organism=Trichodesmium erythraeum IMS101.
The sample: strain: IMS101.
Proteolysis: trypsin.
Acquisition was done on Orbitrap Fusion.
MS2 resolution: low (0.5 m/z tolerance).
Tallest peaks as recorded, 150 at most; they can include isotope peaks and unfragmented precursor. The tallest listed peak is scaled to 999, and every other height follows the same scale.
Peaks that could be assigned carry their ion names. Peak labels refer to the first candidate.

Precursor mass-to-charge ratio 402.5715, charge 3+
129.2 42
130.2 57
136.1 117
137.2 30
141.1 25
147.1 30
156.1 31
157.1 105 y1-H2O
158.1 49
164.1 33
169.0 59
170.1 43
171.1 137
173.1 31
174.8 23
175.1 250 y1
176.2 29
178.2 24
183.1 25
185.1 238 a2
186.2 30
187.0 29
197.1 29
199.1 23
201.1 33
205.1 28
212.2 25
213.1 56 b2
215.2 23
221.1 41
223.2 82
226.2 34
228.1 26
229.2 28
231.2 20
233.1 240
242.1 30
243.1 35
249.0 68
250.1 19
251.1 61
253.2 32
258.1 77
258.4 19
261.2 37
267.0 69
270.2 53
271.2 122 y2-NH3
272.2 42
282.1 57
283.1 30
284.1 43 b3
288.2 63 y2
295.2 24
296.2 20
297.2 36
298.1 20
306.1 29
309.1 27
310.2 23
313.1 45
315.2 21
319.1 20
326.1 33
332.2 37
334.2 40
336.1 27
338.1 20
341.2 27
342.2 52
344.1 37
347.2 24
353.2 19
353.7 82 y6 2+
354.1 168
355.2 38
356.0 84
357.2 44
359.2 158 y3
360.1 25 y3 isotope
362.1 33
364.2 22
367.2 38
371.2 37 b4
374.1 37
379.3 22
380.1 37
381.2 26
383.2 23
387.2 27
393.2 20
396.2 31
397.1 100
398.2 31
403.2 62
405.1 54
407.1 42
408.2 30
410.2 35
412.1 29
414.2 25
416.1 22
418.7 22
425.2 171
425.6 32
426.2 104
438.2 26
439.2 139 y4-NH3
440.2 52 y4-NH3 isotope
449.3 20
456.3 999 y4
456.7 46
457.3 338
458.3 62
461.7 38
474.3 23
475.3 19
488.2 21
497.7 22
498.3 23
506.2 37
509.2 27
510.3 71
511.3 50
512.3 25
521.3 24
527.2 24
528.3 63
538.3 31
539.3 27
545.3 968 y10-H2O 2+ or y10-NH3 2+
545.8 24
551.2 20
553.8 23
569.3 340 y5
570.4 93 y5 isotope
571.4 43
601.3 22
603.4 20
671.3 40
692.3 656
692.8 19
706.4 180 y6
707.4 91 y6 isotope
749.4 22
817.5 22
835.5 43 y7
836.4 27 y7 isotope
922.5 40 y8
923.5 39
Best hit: VIASEHIPALR [very strong]
Chemical formula: C54H92N16O15
Mass error: -0.1 ppm
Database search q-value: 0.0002
Neutral mass: 1204.693 Da
Stretches of unproven order: V1-I2